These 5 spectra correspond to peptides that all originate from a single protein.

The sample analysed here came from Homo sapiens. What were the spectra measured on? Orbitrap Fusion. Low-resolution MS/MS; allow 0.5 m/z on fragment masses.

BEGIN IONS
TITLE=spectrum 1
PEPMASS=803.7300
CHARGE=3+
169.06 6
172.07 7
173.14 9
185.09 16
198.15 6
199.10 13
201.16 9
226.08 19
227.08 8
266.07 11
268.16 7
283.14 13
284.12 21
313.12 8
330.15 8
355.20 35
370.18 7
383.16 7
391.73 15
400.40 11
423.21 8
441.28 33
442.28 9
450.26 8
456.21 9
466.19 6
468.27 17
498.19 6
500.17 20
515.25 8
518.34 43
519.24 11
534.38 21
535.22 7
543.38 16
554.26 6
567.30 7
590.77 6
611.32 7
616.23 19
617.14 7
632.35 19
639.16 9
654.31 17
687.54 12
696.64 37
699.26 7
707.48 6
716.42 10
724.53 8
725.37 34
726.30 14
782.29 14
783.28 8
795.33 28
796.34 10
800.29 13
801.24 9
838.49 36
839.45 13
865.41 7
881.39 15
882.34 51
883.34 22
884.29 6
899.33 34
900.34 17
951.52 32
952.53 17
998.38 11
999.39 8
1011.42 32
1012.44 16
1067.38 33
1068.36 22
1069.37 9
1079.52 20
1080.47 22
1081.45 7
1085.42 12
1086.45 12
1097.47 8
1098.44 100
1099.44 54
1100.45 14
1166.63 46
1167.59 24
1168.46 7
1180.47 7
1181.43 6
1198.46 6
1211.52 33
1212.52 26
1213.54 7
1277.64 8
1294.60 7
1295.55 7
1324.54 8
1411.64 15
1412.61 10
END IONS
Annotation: 185.09 [y1+ +R[+10.0083]], 284.12 [y2+ +V], 518.34 [y4+ +PH], 632.35 [y5+ +N], 795.33 [y6+ +Y], 882.34 [y7+ +S], 1011.42 [y8+ +E], 1098.44 [y9+ +S], 1211.52 [y10+ +L], 1324.54 [y11+ +L], 1411.64 [y12+ +S], 199.10 [b2+ +TP], 456.21 [b4+ +EQ], 616.23 [b5+ +C[+57.0215]], 800.29 [b7+ +PS], 899.33 [b8+ +V], 998.38 [b9+ +V], 1085.42 [b10+ +S], 543.38 [b10++], 1198.46 [b11+ +L], 266.07 [y2-H2O+], 865.41 [y7-NH3+], 1080.47 [y9-H2O+], 782.29 [b7-H2O+], 1067.38 [b10-H2O+], 534.38 [b10-H2O++], 1180.47 [b11-H2O+], 590.77 [b11-H2O++], 1294.60 [b12-NH3+], 519.24 [y4+ M+1], 617.14 [b5+ M+1], 796.34 [y6+ M+1], 883.34 [y7+ M+1], 900.34 [b8+ M+1], 999.39 [b9+ M+1], 1012.44 [y8+ M+1], 1068.36 [b10-H2O+ M+1], 1099.44 [y9+ M+1], 1181.43 [b11-H2O+ M+1], 1212.52 [y10+ M+1], 1295.55 [b12-NH3+ M+1], 1412.61 [y12+ M+1]
Likeliest peptide: TPEQC[+57.0215]PSVVSLLSESYNPHVR[+10.0083]
Chance of being right: 98%
Also possible: none

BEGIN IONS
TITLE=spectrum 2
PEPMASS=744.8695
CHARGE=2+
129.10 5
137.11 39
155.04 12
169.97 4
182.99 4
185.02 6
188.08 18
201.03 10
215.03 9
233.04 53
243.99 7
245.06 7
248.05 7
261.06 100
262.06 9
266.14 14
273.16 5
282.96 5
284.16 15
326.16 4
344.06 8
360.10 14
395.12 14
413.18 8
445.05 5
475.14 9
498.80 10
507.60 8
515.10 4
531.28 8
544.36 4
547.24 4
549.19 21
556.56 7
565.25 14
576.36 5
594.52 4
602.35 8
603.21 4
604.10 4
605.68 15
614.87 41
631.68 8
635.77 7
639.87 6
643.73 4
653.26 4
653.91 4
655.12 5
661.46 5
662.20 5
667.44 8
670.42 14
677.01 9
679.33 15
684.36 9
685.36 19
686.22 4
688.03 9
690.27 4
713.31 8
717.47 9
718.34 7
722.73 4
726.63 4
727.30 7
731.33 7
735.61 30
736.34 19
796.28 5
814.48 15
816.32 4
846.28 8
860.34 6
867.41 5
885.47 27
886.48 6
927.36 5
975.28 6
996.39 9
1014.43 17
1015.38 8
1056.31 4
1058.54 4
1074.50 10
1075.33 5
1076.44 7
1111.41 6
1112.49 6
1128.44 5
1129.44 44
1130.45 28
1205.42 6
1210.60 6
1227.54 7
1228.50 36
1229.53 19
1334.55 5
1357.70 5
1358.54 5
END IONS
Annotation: 155.04 [y1+ +K[+8.0142]], 284.16 [y2+ +E], 413.18 [y3+ +E], 549.19 [y4+ +K[+8.0142]], 685.36 [y5+ +K[+8.0142]], 814.48 [y6+ +E], 885.47 [y7+ +A], 1014.43 [y8+ +E], 507.60 [y8++], 1129.44 [y9+ +D], 565.25 [y9++], 1228.50 [y10+ +V], 614.87 [y10++], 1357.70 [y11+ +E], 679.33 [y11++], 261.06 [b2+ +ME], 360.10 [b3+ +V], 475.14 [b4+ +D], 604.10 [b5+ +E], 1076.44 [b9+], 1205.42 [b10+ +E], 1334.55 [b11+ +E], 137.11 [y1-H2O+], 266.14 [y2-H2O+], 395.12 [y3-H2O+], 531.28 [y4-H2O+], 667.44 [y5-H2O+], 867.41 [y7-H2O+], 996.39 [y8-H2O+], 498.80 [y8-H2O++], 1111.41 [y9-H2O+], 1112.49 [y9-NH3+], 1210.60 [y10-H2O+], 670.42 [y11-H2O++], 1058.54 [b9-H2O+], 233.04 [a2+], 735.61 [prec-H2O++], 686.22 [y5+ M+1], 886.48 [y7+ M+1], 1015.38 [y8+ M+1], 1130.45 [y9+ M+1], 1229.53 [y10+ M+1]
Likeliest peptide: MEVDEAEK[+8.0142]K[+8.0142]EEK[+8.0142]
Chance of being right: 99%
Also possible: none

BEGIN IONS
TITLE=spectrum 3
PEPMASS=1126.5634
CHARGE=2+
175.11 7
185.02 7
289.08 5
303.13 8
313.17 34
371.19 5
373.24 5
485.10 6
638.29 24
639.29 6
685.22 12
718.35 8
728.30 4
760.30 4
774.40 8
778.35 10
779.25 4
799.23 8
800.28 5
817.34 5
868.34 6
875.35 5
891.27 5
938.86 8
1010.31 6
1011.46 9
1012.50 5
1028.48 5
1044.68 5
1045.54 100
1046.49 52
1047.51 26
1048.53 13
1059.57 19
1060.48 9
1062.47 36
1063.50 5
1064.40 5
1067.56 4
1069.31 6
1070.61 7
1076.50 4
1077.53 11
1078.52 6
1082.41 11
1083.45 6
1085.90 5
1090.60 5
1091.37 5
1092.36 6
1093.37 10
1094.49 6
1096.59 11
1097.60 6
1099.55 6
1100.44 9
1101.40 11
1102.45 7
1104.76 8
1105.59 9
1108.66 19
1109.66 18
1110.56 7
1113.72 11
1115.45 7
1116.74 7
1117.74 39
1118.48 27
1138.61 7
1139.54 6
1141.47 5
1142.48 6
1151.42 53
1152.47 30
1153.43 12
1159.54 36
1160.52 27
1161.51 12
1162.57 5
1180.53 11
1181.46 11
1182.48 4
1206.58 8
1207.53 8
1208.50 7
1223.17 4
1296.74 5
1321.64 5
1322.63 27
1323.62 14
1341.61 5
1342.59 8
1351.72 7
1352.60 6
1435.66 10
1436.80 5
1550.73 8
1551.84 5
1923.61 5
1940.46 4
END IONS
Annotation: 185.02 [y1+ +R[+10.0083]], 313.17 [y2+ +Q], 638.29 [y5+ +PID], 774.40 [y6+ +K[+8.0142]], 1096.59 [y9+ +GEK[+8.0142]], 1322.63 [y11+ +PE], 1435.66 [y12+ +L], 718.35 [y12++], 1550.73 [y13+ +D], 1062.47 [y18++], 289.08 [b2+ +QC[+57.0215]], 817.34 [b7+], 1342.59 [b12+], 1207.53 [y10-H2O+], 371.19 [b3-NH3+], 685.22 [b6-NH3+], 799.23 [b7-H2O+], 1010.31 [b9-NH3+], 1138.61 [b10-H2O+], 1117.74 [prec-H2O++], 1118.48 [prec-NH3++], 639.29 [y5+ M+1], 1097.60 [y9+ M+1], 1208.50 [y10-H2O+ M+1], 1323.62 [y11+ M+1], 1436.80 [y12+ M+1], 1551.84 [y13+ M+1]
Likeliest peptide: QC[+57.0215]VENADLPEGEK[+8.0142]K[+8.0142]PIDQR[+10.0083]
Chance of being right: 99%
Also possible: none

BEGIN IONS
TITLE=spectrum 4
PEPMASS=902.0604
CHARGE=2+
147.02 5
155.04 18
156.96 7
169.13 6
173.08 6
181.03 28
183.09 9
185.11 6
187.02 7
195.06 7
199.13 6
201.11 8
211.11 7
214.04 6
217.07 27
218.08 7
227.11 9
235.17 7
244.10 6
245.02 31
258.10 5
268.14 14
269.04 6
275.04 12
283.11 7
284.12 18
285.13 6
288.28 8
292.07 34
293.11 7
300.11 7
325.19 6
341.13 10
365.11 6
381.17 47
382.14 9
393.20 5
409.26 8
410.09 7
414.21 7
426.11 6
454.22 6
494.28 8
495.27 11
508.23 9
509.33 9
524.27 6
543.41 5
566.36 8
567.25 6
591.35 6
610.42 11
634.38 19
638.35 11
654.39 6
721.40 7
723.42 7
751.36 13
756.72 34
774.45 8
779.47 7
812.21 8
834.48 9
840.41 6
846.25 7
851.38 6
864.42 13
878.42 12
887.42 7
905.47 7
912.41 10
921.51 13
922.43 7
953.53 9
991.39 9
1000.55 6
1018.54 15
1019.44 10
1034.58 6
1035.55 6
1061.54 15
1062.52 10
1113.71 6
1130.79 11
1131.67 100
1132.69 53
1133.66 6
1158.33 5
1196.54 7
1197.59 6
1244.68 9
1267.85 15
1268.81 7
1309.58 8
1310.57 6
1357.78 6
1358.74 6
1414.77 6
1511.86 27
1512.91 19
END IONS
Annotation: 155.04 [y1+ +K[+8.0142]], 268.14 [y2+ +L], 381.17 [y3+ +I], 494.28 [y4+ +I], 721.40 [y7+ +GGI], 834.48 [y8+ +I], 921.51 [y9+ +S], 1034.58 [y10+ +L], 1131.67 [y11+ +P], 566.36 [y11++], 1267.85 [y12+ +K[+8.0142]], 634.38 [y12++], 1414.77 [y13+ +F], 1511.86 [y14+ +P], 756.72 [y14++], 292.07 [b2+ +YQ], 1196.54 [b11+], 1309.58 [b12+ +I], 1113.71 [y11-H2O+], 275.04 [b2-NH3+], 654.39 [b5-H2O+], 751.36 [b6-H2O+], 864.42 [b7-H2O+], 508.23 [a4+], 382.14 [y3+ M+1], 922.43 [y9+ M+1], 1132.69 [y11+ M+1], 1197.59 [b11+ M+1], 1268.81 [y12+ M+1], 1310.57 [b12+ M+1], 1512.91 [y14+ M+1]
Likeliest peptide: YQPFK[+8.0142]PLSIGGIIILK[+8.0142]
Chance of being right: 99%
Also possible: none

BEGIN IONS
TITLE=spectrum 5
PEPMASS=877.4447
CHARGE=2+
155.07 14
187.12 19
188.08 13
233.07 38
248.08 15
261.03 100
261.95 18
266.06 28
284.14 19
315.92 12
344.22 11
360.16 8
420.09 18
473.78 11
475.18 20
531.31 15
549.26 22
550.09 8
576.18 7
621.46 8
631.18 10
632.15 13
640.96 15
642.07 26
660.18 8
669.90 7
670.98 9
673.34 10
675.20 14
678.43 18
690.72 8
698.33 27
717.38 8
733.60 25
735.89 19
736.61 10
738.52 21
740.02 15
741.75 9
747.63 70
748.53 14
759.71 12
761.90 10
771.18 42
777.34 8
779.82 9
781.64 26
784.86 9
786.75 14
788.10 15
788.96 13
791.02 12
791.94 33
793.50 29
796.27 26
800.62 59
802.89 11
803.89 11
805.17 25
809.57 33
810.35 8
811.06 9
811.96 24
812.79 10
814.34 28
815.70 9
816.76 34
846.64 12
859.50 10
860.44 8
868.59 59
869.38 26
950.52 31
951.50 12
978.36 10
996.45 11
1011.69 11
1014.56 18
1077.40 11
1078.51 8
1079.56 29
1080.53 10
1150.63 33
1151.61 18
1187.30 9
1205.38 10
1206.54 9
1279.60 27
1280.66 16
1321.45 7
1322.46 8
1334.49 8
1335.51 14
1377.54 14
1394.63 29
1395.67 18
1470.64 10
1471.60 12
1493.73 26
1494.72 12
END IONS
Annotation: 155.07 [y1+ +K[+8.0142]], 284.14 [y2+ +E], 420.09 [y3+ +K[+8.0142]], 549.26 [y4+ +E], 678.43 [y5+ +E], 814.34 [y6+ +K[+8.0142]], 950.52 [y7+ +K[+8.0142]], 1079.56 [y8+ +E], 1150.63 [y9+ +A], 1279.60 [y10+ +E], 1394.63 [y11+ +D], 1493.73 [y12+ +V], 747.63 [y12++], 811.96 [y13++ +E], 261.03 [b2+ +ME], 360.16 [b3+ +V], 475.18 [b4+ +D], 675.20 [b6+ +EA], 1334.49 [b11+], 1470.64 [b12+ +K[+8.0142]], 800.62 [b13++ +E], 266.06 [y2-H2O+], 660.18 [y5-H2O+], 233.07 [a2+], 576.18 [a5+], 868.59 [prec-H2O++], 550.09 [y4+ M+1], 951.50 [y7+ M+1], 1080.53 [y8+ M+1], 1151.61 [y9+ M+1], 1280.66 [y10+ M+1], 1395.67 [y11+ M+1], 1494.72 [y12+ M+1]
Likeliest peptide: MEVDEAEK[+8.0142]K[+8.0142]EEK[+8.0142]EK[+8.0142]
Chance of being right: 99%
Also possible: none

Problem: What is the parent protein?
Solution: 26S proteasome non-ATPase regulatory subunit 1 (PSMD1, Q99460).

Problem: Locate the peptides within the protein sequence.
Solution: QCVENADLPEGEKKPIDQR (111-129), TPEQCPSVVSLLSESYNPHVR (629-649), MEVDEAEKKEEK (854-865), MEVDEAEKKEEKEK (854-867), YQPFKPLSIGGIIILK (900-915).

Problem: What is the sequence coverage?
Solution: They cover 70 of 953 residues (7%).